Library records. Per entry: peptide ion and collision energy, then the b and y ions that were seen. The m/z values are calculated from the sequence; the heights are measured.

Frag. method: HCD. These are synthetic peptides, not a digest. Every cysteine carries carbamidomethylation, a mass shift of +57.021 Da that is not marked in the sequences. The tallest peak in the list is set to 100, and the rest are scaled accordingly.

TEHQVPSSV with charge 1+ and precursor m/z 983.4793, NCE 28
<pre>
(368.16,12%) = b3
(389.20,11%) = y4
(488.27,4%) = y5
(496.22,58%) = b4
(595.28,100%) = b5
(753.39,9%) = y7
</pre>

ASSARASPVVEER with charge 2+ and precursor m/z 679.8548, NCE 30
<pre>
(159.08,3%) = b2
(175.12,50%) = y1
(304.16,100%) = y2
(463.76,2%) = b10 2+
(473.25,11%) = b5
(521.79,2%) = y9 2+
(528.28,2%) = b11 2+
(532.27,2%) = y4
(544.28,3%) = b6
(557.30,3%) = y10 2+
(592.80,2%) = b12 2+
(631.32,9%) = b7
(644.34,2%) = y12 2+
(728.39,24%) = y6
(815.43,19%) = y7
(827.44,17%) = b9
(886.46,30%) = y8
(926.51,19%) = b10
(1055.55,81%) = b11
(1184.59,33%) = b12
</pre>

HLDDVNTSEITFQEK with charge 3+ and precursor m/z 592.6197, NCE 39
<pre>
(147.11,22%) = y1
(251.15,54%) = b2
(276.16,16%) = y2
(366.18,15%) = b3
(398.19,3%) = b7 2+
(404.21,19%) = y3
(481.20,100%) = b4
(506.22,5%) = b9 2+
(551.28,38%) = y4
(580.27,61%) = b5
(652.33,55%) = y5
(694.32,36%) = b6
(765.41,24%) = y6
(795.36,5%) = b7
(894.46,10%) = y7
(981.49,7%) = y8
(1011.44,5%) = b9
</pre>

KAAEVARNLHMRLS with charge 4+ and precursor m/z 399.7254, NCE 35
<pre>
(106.05,9%) = y1
(110.07,100%) = immonium H
(200.14,3%) = b2
(219.13,3%) = y2
(253.64,1%) = y4 2+
(271.18,3%) = b3
(322.17,26%) = y5 2+
(342.86,1%) = y8 3+
(363.72,5%) = b7 2+
(366.54,1%) = y9 3+
(375.24,15%) = y3
(378.71,3%) = y6 2+
(399.56,13%) = y10 3+
(400.22,8%) = b4
(407.89,1%) = b11 3+
(420.74,9%) = b8 2+
(435.73,2%) = y7 2+
(442.58,10%) = y11 3+
(459.92,1%) = b12 3+
(466.25,28%) = y12 3+
(477.28,4%) = b9 2+
(489.93,25%) = y13 3+
(499.29,1%) = b5
(506.28,64%) = y4
(513.78,5%) = y8 2+
(549.30,38%) = y9 2+
(598.84,58%) = y10 2+
(611.33,2%) = b11 2+
(643.33,16%) = y5
(663.36,79%) = y11 2+
(698.88,44%) = y12 2+
(726.43,3%) = b7
(756.42,2%) = y6
(840.47,1%) = b8
(870.46,3%) = y7
</pre>

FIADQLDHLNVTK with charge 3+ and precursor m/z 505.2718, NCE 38
<pre>
(147.11,83%) = y1
(248.16,100%) = y2
(261.16,37%) = b2
(347.23,19%) = y3
(356.21,10%) = y6 2+
(413.72,7%) = y7 2+
(461.27,52%) = y4
(470.27,10%) = y8 2+
(534.30,6%) = y9 2+
(574.36,33%) = y5
(591.81,19%) = y10 2+
(627.33,29%) = y11 2+
(711.41,46%) = y6
(803.39,16%) = b7
(826.44,59%) = y7
(939.53,33%) = y8
(1182.61,6%) = y10
</pre>

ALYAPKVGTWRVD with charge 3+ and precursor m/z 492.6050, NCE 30
<pre>
(134.04,5%) = y1
(185.13,27%) = b2
(233.11,1%) = y2
(348.19,5%) = b3
(389.21,2%) = y3
(480.77,12%) = y8 2+
(529.29,100%) = y9 2+
(564.81,29%) = y10 2+
(575.29,5%) = y4
(646.34,54%) = y11 2+
(676.34,4%) = y5
(702.89,2%) = y12 2+
(733.36,30%) = y6
(800.47,5%) = b8
(832.43,29%) = y7
(960.53,5%) = y8
(1057.58,8%) = y9
</pre>

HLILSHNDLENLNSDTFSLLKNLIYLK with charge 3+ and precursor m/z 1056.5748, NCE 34
<pre>
(147.11,41%) = y1
(251.15,100%) = b2
(260.20,37%) = y2
(364.23,36%) = b3
(408.23,11%) = b7 2+
(423.26,59%) = y3
(465.74,47%) = b8 2+
(477.32,17%) = b4
(522.29,26%) = b9 2+
(536.34,11%) = y4
(586.81,39%) = b10 2+
(602.89,14%) = y10 2+
(643.83,69%) = b11 2+
(700.37,16%) = b12 2+
(763.47,12%) = y6
(858.42,13%) = b15 2+
(891.57,19%) = y7
(930.48,21%) = b8
(1139.08,16%) = b20 2+
(1172.61,26%) = b10
(1204.77,17%) = y10
(1286.65,15%) = b11
(1351.83,12%) = y11
</pre>

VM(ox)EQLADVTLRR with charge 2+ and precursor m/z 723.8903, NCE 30
<pre>
(175.12,61%) = y1
(247.11,22%) = b2
(472.29,10%) = y8 2+
(504.21,10%) = b4
(536.32,44%) = y9 2+
(600.84,23%) = y10 2+
(617.30,7%) = b5
(644.42,100%) = y5
(674.36,9%) = y11 2+
(688.33,11%) = b6
(759.45,7%) = y6
(803.36,20%) = b7
(830.48,10%) = y7
(943.57,6%) = y8
(1272.66,8%) = b11
</pre>

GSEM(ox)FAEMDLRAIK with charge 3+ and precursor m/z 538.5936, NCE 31
<pre>
(145.06,24%) = b2
(147.11,64%) = y1
(260.20,20%) = y2
(274.10,18%) = b3
(300.71,65%) = y5 2+
(331.23,7%) = y3
(423.75,17%) = y7 2+
(487.34,7%) = y4
(488.27,30%) = y8 2+
(523.79,59%) = y9 2+
(597.32,86%) = y10 2+
(600.42,24%) = y5
(670.84,100%) = y11 2+
(715.45,17%) = y6
(735.36,47%) = y12 2+
(846.49,13%) = y7
(975.53,14%) = y8
(1046.57,13%) = y9
(1193.63,7%) = y10
</pre>

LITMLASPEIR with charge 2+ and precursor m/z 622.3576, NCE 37
<pre>
(175.12,28%) = y1
(227.18,45%) = b2
(288.20,44%) = y2
(328.22,31%) = b3
(459.26,5%) = b4
(514.30,27%) = y4
(601.33,51%) = y5
(672.37,100%) = y6
(785.45,81%) = y7
(916.49,34%) = y8
(1017.54,83%) = y9
(1130.62,3%) = y10
</pre>

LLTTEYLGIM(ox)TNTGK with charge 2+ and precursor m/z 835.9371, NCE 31
<pre>
(147.11,6%) = y1
(204.13,10%) = y2
(227.18,53%) = b2
(305.18,13%) = y3
(328.22,16%) = b3
(419.22,12%) = y4
(429.27,2%) = b4
(475.75,2%) = y9 2+
(520.27,27%) = y5
(557.28,3%) = y10 2+
(558.31,8%) = b5
(667.31,33%) = y6
(721.38,7%) = b6
(779.40,1%) = y14 2+
(780.39,13%) = y7
(834.46,1%) = b7
(837.41,100%) = y8
(891.48,2%) = b8
(950.50,45%) = y9
(1004.57,1%) = b9
(1113.56,43%) = y10
(1242.60,17%) = y11
(1343.65,15%) = y12
(1444.70,15%) = y13
(1557.78,1%) = y14
</pre>

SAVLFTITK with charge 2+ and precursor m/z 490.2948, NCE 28
<pre>
(147.11,4%) = y1
(159.08,54%) = b2
(248.16,16%) = y2
(258.14,46%) = b3
(305.18,1%) = y5 2+
(361.24,9%) = y3
(361.73,2%) = y6 2+
(371.23,5%) = b4
(411.26,6%) = y7 2+
(446.78,1%) = y8 2+
(462.29,19%) = y4
(518.30,1%) = b5
(609.36,89%) = y5
(619.34,1%) = b6
(722.44,100%) = y6
(732.43,1%) = b7
(821.51,51%) = y7
(892.55,2%) = y8
</pre>

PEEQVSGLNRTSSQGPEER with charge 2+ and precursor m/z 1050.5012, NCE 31
<pre>
(175.12,57%) = y1
(227.10,12%) = b2
(304.16,62%) = y2
(356.15,17%) = b3
(484.20,16%) = b4
(530.26,18%) = y4
(583.27,19%) = b5
(587.28,19%) = y5
(872.93,65%) = y16 2+
(889.40,12%) = y8
(937.45,100%) = y17 2+
(1001.97,11%) = y18 2+
(1513.72,14%) = b14
(1570.75,12%) = b15
(1796.84,45%) = b17
(1925.88,25%) = b18
</pre>